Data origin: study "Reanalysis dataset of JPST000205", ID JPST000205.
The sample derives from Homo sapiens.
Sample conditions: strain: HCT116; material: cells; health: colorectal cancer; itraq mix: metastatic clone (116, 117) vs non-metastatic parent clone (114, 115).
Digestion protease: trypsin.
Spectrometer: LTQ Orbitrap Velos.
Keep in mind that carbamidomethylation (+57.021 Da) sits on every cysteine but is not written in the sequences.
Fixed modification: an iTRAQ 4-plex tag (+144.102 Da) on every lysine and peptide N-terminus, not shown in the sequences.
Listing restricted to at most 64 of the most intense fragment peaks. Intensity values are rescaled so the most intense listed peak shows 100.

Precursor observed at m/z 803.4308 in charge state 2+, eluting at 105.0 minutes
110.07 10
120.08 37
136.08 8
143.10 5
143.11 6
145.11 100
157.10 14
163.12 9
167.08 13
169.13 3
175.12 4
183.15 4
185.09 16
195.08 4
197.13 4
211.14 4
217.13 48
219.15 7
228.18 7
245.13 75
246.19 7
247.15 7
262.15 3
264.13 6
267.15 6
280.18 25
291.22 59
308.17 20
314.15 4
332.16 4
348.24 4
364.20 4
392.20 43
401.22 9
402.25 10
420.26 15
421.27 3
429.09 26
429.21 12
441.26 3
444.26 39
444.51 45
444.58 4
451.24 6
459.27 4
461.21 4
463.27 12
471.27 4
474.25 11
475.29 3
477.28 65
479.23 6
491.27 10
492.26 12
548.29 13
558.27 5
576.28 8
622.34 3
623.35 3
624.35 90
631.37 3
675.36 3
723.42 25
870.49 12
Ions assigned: [(291.22, "y1 +K"), (420.26, "y2 +E"), (477.28, "y3 +G"), (624.35, "y4 +F"), (723.42, "y5 +V"), (870.49, "y6 +F"), (308.17, "b1 +Y"), (492.26, "b3 +PS"), (402.25, "y2-H2O"), (459.27, "y3-H2O"), (474.25, "b3-H2O"), (280.18, "a1"), (314.15, "int. SPF-H2O"), (332.16, "int. SPF"), (392.20, "int. PFF"), (429.21, "int. PSPF"), (451.24, "int. FVFG"), (479.23, "int. SPFF"), (491.27, "int. PFFV"), (576.28, "int. PSPFF"), (120.08, "imm. F"), (136.08, "imm. Y"), (145.11, "intact tag"), (421.27, "y2 isotope")]
ID: YPSPFFVFGEK
Probability: 99%
Modified residues: only the fixed ones; Formula: C75[13C]6H112N14[15N]2O18; Bonds covered: 8 of 10; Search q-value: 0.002; From protein: ATP-dependent RNA helicase A (DHX9, Q08211); Residues: 1038-1048; Measured neutral mass: 1604.847 Da; Residues whose order the peaks leave open: P2-S3, P4-F5